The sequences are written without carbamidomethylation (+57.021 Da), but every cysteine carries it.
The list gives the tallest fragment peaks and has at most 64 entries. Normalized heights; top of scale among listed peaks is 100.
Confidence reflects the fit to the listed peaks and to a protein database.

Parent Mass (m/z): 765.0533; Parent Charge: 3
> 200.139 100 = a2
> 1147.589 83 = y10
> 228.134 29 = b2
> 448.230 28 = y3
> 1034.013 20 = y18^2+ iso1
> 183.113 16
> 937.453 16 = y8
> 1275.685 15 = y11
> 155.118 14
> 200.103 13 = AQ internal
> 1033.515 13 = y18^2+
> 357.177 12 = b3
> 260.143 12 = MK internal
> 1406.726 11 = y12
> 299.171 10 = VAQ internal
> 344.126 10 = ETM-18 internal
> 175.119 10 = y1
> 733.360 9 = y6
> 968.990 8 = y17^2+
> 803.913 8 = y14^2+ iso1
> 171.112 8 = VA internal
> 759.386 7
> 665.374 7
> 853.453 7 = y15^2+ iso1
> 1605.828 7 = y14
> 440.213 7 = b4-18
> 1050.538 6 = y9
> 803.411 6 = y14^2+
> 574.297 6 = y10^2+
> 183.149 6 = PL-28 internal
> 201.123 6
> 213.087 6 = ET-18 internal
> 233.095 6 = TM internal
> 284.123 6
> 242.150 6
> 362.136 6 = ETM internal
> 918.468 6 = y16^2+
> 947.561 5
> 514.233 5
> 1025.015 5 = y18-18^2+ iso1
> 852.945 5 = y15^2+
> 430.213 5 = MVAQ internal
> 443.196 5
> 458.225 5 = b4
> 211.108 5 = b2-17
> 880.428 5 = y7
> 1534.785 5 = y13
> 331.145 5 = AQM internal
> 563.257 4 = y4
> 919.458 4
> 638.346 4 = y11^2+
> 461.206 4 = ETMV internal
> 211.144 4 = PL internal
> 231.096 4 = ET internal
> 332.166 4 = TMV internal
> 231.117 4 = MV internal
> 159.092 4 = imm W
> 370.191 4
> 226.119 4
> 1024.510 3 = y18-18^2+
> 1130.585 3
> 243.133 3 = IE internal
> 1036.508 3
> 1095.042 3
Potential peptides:
* NIETMVAQMKPLGFGLDWSR: 99%
Modifications: none
Precursor error: -0.6 ppm
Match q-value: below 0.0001
Protein match: Leucine--tRNA ligase (leuS, Q5LMY0)
Position in protein: 103-122
Protein's organism: Ruegeria pomeroyi
Order taken from the database: N1-I2, G15-L16, W18-S19

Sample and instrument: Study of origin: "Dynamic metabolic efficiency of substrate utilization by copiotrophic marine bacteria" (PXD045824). The study covers Alteromonas macleodii and Ruegeria pomeroyi DSS-3. Sample details: strain: DSS-3; material: cells; medium: glucose + acetate. The protease here was trypsin. The instrument in this experiment was Orbitrap Fusion.